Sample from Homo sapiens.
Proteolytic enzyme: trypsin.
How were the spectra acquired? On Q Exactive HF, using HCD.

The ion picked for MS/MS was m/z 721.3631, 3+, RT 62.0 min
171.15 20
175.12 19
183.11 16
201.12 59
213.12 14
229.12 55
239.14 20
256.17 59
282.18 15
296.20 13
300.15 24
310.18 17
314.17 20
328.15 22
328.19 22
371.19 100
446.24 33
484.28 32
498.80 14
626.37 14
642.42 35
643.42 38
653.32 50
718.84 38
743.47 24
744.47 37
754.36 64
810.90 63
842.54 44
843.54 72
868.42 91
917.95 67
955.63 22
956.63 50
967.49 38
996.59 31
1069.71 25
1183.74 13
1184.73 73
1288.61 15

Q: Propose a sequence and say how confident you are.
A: EVVVDLAMPMADGREFNLR (99%)

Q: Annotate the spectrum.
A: y1+ = 175.12, a2+ = 201.12, b2+ = 229.12, int(DLA) = 300.15, b3-H2O+ = 310.18, int(VVD) = 314.17, b3+ = 328.19, y7++ = 446.24, y11++ = 653.32, y12++ = 718.84, y13++ = 754.36, y14++ = 810.90, y15++ = 868.42, y16++ = 917.95, y17++ = 967.49, y11-NH3+ = 1288.61

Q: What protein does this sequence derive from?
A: Prostacyclin synthase (PTGIS, Q16647), residues 360 to 378.

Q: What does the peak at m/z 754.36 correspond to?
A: At m/z 754.36: y13++, corresponding to the last 13 residues (AMPMADGREFNLR), charge 2+.

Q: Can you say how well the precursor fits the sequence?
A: Using the theoretical m/z of 721.3626, one obtains an error of +0.7 ppm.

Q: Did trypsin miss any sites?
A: 1: after R14.